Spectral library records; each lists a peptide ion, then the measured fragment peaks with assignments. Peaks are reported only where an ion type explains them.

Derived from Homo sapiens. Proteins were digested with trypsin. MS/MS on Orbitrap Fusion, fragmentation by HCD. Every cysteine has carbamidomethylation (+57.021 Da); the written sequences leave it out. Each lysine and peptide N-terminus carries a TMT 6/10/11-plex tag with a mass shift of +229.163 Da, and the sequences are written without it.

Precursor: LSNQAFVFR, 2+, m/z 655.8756
120.081|56 Imm-F
158.093|12 y1-NH3
175.119|68 y1
230.170|100 whole tag
305.161|32 y2-NH3
315.259|26 a1
322.187|10 y2
343.254|35 b1
430.286|14 b2
544.328|11 b3
639.362|15 y5
644.393|7 a4
646.869|15 p-H2O++
647.368|29 p-NH3++
672.388|31 b4
715.434|7 a5
743.426|80 b5
767.424|9 y6
862.495|16 a6
881.462|14 y7
890.495|83 b6
961.573|6 a7
968.496|82 y8
989.563|49 b7
1136.626|19 b8
ID confidence: 99%

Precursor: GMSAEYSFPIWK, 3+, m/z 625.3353
102.055|7 Imm-E
120.081|57 Imm-F
136.076|31 Imm-Y
230.170|30 whole tag
376.275|93 y1
386.749|14 y4++
505.263|7 b3
562.355|100 y2
576.304|21 b4
675.442|22 y3
705.344|60 b5
772.493|87 y4
868.406|25 b6
927.448|7 a7
937.429|49 b7-H2O
955.440|44 b7
1074.515|10 a8
1084.501|9 b8-H2O
1102.508|14 b8
ID confidence: 99%

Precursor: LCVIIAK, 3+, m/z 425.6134
133.043|3 Imm-C(cam)
157.134|2 int(IA-CO)
185.128|1 int(IA)
230.170|14 whole tag
315.259|4 a1
343.254|17 b1
359.249|1 y1-NH3
376.276|42 y1
447.313|100 y2
475.290|9 a2
503.285|98 b2
560.397|76 y3
574.359|36 a3
602.354|91 b3
673.482|5 y4
687.444|6 a4
715.439|31 b4
828.522|2 b5
ID confidence: 99%

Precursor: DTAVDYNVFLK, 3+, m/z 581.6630
120.081|14 Imm-F
136.076|42 Imm-Y
215.102|3 int(VD)
230.170|12 whole tag
251.102|9 int(DY-CO)
278.113|11 int(YN)
279.097|4 int(DY)
376.275|58 y1
393.141|4 int(DYN)
446.244|4 b2
489.360|63 y2
517.282|23 b3
616.351|28 b4
636.429|80 y3
731.378|100 b5
735.497|9 y4
849.540|4 y5
866.442|3 a6
894.441|30 b6
980.489|6 a7
990.464|3 b7-H2O
1008.484|51 b7
1107.551|6 b8
ID confidence: 99%

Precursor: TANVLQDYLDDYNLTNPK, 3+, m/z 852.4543
136.076|33 Imm-Y
228.134|3 int(NL)
230.170|12 whole tag
237.168|2 y2++
244.092|10 int(QD)
251.103|7 int(DY-CO)
278.113|5 int(YN)
279.097|6 int(DY)
331.218|3 b1
344.144|6 int(LDD)
357.177|6 int(LQD)
376.275|19 y1
392.181|3 int(DYL)
402.254|2 b2
473.328|100 y2
507.205|4 int(DYLD)
516.299|16 b3
569.363|3 y3-H2O
587.372|29 y3
598.341|2 b4-NH3
615.367|46 b4
688.419|38 y4
728.451|44 b5
801.504|13 y5
856.509|23 b6
898.524|3 y6-NH3
915.549|14 y6
954.508|2 b7-NH3
971.536|59 b7
1078.616|4 y7
1106.601|3 a8
1117.572|2 b8-NH3
1134.598|23 b8
1176.609|3 y8-NH3
1247.682|11 b9
1291.644|3 y9-NH3
1308.661|6 y9
1362.709|7 b10
1477.738|15 b11
1640.806|3 b12
ID confidence: 99%